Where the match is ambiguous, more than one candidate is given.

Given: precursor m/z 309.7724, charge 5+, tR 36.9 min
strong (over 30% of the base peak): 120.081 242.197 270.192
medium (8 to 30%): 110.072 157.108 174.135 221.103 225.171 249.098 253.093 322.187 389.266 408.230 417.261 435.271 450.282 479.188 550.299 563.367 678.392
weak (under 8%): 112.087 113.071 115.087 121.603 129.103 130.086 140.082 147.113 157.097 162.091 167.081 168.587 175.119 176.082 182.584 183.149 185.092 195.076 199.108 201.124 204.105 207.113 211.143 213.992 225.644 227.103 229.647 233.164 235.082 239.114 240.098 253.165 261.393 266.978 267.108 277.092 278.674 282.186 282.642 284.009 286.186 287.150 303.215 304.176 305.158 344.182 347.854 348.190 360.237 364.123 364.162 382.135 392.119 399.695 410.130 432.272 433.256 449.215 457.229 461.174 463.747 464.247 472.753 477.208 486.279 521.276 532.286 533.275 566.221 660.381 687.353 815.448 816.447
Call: RIFSPEHDIFRK
Probability correct: 99%
PTMs: none
Calculated monoisotopic mass: 1543.8259 Da
Error: -0.2 ppm
Explained intensity: 66%
Bond coverage: 10 of 11
Protein match: Long-chain specific acyl-CoA dehydrogenase, mitochondrial (ACADL, P28330)
Location: 51-62
Observed mass: 1543.826 Da
Labelled peaks: 120.081 immonium F; 270.192 b2; 242.197 a2; 450.282 y3; 417.261 b3; 110.072 immonium H; 389.266 a3; 253.093 int(HD); 563.367 y4; 249.098 int(EH-H2O); 678.392 y5; 479.188 int(PEHD); 408.230 y6^2+; 364.123 int(EHD-H2O); 282.186 y4^2+; 348.190 int(IFS); 199.108 int(PE-CO); 167.081 int(SP-H2O); 112.087 immonium R-NH3; 267.108 int(EH); 347.854 y8^3+; 129.103 y1-H2O; 303.215 y2; 464.247 y7-H2O^2+ iso1; 463.747 y7-H2O^2+; 157.097 int(SP-CO); 304.176 int(FR); 521.276 y8^2+; 364.162 int(PEH); 382.135 int(EHD); 227.103 int(PE); 433.256 y3-NH3; 130.086 y1-NH3; 486.279 b4-H2O; 815.448 y6; 147.113 y1; 253.165 b2-NH3; 286.186 y2-NH3; 225.644 y3^2+; 472.753 y7^2+; 660.381 y5-H2O; 432.272 y3-H2O; 532.286 int(DIFR); 185.092 int(SP); 239.114 int(EH-CO)

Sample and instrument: Organism: Homo sapiens. Protein cleavage by trypsin. MS2 fragmentation method: HCD.